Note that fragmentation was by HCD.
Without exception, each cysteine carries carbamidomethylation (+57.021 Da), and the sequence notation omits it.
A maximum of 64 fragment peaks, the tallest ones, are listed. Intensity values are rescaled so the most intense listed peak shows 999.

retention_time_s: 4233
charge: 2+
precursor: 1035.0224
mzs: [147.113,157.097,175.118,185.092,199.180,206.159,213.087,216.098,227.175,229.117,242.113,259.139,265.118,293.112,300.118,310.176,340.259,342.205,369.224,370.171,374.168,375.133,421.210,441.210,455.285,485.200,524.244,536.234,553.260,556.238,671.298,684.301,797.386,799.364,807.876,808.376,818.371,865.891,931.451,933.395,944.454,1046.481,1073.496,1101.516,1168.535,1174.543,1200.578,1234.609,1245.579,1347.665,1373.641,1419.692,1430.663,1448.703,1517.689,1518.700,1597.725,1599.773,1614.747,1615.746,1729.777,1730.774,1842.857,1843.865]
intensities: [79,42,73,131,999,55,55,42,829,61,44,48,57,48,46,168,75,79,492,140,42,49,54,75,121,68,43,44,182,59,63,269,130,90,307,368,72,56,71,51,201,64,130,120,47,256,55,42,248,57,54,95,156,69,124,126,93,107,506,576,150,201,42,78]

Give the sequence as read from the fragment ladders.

Precursor record: m/z 1035.0224 | charge 2+ | neutral mass 2068.030 Da.

y ions in order from the C-terminus, measured from water plus a proton (19.018):
y1 147.113: +128.095 = K
y2 310.176: +163.063 = Y
y4 553.260: +243.084 = a gap, perhaps D + Q, or E + N, or G + W
y5 684.301: +131.041 = M
y6 797.386: +113.085 = L/I
y7 944.454: +147.068 = F
y8 1073.496: +129.042 = E
y9 1174.543: +101.047 = T
y10 1245.579: +71.036 = A
y11 1373.641: +128.062 = Q
y12 1430.663: +57.022 = G
y13 1517.689: +87.026 = S
y14 1614.747: +97.058 = P
y15 1729.777: +115.030 = D
y16 1842.857: +113.080 = L/I
Gap between the last y ion and the whole peptide (MH+): 226.18 = a gap consistent with L/I + L/I

b ladder as read from the N-terminus, with a proton (1.007) as the base:
b2 227.175: +226.168 = a gap consistent with L/I + L/I
b3 340.259: +113.084 = L/I
b4 455.285: +115.026 = D

Combined: [226.168 Da]LDPSGQATEFLM[243.084 Da]YK. These steps give only the mass of each gap. Each L may be isoleucine.

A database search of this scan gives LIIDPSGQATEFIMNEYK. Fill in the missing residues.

226.168 = LI (calculated 226.168)
243.084 = NE (calculated 243.086)
The peptide's calculated mass is 2068.019 Da.

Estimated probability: 99%
Peak labels: {"199.180": "a2", "227.175": "b2", "1615.746": "y14 isotope", "1614.747": "y14", "808.376": "y14 2+ isotope", "807.876": "y14 2+", "684.301": "y5", "1174.543": "y9", "1245.579": "y10", "1730.774": "y15 isotope", "944.454": "y7", "553.260": "y4", "310.176": "y2", "1430.663": "y12", "1729.777": "y15", "370.171": "int(PSGQ)", "185.092": "int(PS)", "797.386": "y6", "1073.496": "y8", "1518.700": "y13 isotope", "1517.689": "y13", "455.285": "b4", "1597.725": "y14-NH3", "799.364": "y14-NH3 2+", "342.205": "int(IID)", "147.113": "y1", "1843.865": "y16 isotope", "441.210": "int(PSGQA)", "340.259": "b3", "229.117": "int(ID)", "265.118": "int(EY-CO)", "213.087": "int(DP)", "1373.641": "y11", "421.210": "y3-H2O", "375.133": "int(MNE)", "293.112": "int(EY)", "300.118": "int(DPS)", "536.234": "y4-NH3", "242.113": "int(PSG)", "1842.857": "y16", "157.097": "int(PS-CO)"}